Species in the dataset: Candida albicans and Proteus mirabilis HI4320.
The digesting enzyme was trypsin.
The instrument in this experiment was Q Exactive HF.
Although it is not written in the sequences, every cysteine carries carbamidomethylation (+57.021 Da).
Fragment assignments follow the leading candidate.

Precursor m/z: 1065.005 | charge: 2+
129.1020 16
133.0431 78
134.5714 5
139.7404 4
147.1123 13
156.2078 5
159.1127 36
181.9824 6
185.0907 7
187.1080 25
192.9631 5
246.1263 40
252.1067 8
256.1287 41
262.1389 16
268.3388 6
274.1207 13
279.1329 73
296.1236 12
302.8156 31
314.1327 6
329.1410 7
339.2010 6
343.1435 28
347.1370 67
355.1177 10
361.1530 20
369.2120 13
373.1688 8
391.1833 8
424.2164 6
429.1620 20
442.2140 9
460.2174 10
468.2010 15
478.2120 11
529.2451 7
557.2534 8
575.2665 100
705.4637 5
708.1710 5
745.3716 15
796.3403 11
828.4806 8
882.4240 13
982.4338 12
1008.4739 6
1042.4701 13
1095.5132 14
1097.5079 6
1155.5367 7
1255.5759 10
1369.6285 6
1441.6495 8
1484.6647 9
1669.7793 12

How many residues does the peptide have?
19 residues.

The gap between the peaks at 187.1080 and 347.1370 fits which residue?
Gap: 160.0290 | Match: cysteine (C) with carbamidomethylation | Residue mass: 160.0306

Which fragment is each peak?
147.1123 (y1 +K), 262.1389 (y2 +D), 391.1833 (y3 +E), 478.2120 (y4 +S), 575.2665 (y5 +P), 745.3716 (y7 +GI), 882.4240 (y8 +H), 1042.4701 (y9 +C), 1155.5367 (y10 +I), 1369.6285 (y12 +DV), 1669.7793 (y15 +SVN), 187.1080 (b2 +SV), 347.1370 (b3 +C), 460.2174 (b4 +I), 1441.6495 (b13), 129.1020 (y1-H2O), 373.1688 (y3-H2O), 557.2534 (y5-H2O), 442.2140 (b4-H2O), 529.2451 (b5-H2O), 159.1127 (a2), 185.0907 (int PS), 246.1263 (int CI-CO), 274.1207 (int CI), 296.1236 (int PSE-H2O), 314.1327 (int PSE), 343.1435 (int CIS-H2O), 355.1177 (int CHG), 361.1530 (int CIS), 429.1620 (int PSED), 468.2010 (int ICHG), 133.0431 (C(cam) immonium)

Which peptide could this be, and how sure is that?
SVCISVNDVICHGIPSEDK
Probability correct: 99%

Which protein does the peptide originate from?
Methionine aminopeptidase (map2, B4F2D4, Proteus mirabilis), residues 68 to 86.

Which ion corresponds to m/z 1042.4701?
The peak at m/z 1042.4701 is y9: the last 9 residues (CHGIPSEDK), charge 1+.